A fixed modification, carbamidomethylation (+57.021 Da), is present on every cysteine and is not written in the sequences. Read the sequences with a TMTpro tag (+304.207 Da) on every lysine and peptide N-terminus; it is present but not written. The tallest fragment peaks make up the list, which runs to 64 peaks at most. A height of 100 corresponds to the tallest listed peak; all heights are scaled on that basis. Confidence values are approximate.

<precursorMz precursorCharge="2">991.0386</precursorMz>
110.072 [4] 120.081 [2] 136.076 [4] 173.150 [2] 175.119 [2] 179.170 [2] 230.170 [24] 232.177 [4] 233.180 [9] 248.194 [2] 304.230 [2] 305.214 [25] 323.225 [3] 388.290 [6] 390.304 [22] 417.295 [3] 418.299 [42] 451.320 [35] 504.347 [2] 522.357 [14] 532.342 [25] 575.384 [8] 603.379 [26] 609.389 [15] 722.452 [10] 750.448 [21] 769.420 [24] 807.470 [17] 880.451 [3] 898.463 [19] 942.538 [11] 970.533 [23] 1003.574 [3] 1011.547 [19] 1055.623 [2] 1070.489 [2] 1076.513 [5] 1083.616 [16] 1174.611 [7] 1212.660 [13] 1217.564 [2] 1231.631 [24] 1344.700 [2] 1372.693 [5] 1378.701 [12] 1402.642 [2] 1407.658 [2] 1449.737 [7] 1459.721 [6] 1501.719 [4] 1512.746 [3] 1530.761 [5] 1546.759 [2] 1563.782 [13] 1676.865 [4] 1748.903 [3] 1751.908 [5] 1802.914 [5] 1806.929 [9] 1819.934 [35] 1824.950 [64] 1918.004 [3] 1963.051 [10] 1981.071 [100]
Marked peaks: {"451.320": "y1 +K", "522.357": "y2 +A", "609.389": "y3 +S", "769.420": "y4 +C", "898.463": "y5 +E", "1011.547": "y6 +L", "1174.611": "y7 +Y", "1231.631": "y8 +G", "1378.701": "y9 +F", "1449.737": "y10 +A", "1563.782": "y11 +N", "418.299": "b1 +I", "532.342": "b2 +N", "603.379": "b3 +A", "750.448": "b4 +F", "807.470": "b5 +G", "970.533": "b6 +Y", "1083.616": "b7 +L", "1212.660": "b8 +E", "1372.693": "b9 +C", "1459.721": "b10 +S", "1530.761": "b11 +A", "880.451": "y5-H2O", "1546.759": "y11-NH3", "1512.746": "b11-H2O", "390.304": "a1", "504.347": "a2", "575.384": "a3", "722.452": "a4", "942.538": "a6", "1055.623": "a7", "1344.700": "a9", "1981.071": "precursor", "120.081": "F immonium", "136.076": "Y immonium", "305.214": "intact tag"}
Proposed peptides:
- INAFGYLECSAK (firm)
Mods: only the fixed ones
Mass error: -0.5 ppm
Intensity explained: 73%
Bond coverage: 11 of 11
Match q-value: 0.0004
Source protein: Rho-related GTP-binding protein RhoC (LOC103067298, A0A9F3QUX5)

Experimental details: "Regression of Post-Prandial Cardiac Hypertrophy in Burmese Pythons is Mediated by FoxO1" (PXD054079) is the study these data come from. Material from Python bivittatus was analysed. The sample: material: heart ventricle tissue; mixed: pooled feeding timepoints (TMT multiplex). The sample was digested using trypsin. These spectra were measured on Q Exactive HF-X. The software merged each recognised isotope cluster into one peak at charge 1.